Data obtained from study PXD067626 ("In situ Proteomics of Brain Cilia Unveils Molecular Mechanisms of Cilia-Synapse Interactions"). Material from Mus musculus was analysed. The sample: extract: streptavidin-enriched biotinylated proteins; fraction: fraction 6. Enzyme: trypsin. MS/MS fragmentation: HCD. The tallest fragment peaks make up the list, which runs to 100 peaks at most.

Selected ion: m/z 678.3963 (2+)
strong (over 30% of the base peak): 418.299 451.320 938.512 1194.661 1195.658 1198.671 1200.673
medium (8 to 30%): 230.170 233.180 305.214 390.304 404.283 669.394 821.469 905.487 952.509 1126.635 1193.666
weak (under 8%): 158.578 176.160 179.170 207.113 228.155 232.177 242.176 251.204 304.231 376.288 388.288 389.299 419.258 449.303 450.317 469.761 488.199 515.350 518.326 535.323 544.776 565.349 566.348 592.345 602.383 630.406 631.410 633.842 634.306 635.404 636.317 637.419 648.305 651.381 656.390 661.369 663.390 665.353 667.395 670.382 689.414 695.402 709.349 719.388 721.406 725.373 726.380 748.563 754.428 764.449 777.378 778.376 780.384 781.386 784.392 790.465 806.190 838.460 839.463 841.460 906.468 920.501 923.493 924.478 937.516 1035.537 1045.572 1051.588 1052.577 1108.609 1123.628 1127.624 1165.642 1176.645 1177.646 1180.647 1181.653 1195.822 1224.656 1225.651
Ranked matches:
1. [+304.2071]-VMGSPEK[+304.2071] 0.80
Measured neutral mass: 1354.778 Da
Fragment matches: 451.320 y1; 764.449 y4; 821.469 y5; 952.509 y6; 404.283 b1; 535.323 b2; 592.345 b3; 661.369 b4-H2O; 376.288 a1; 669.394 precursor-H2O^2; 305.214 tag ion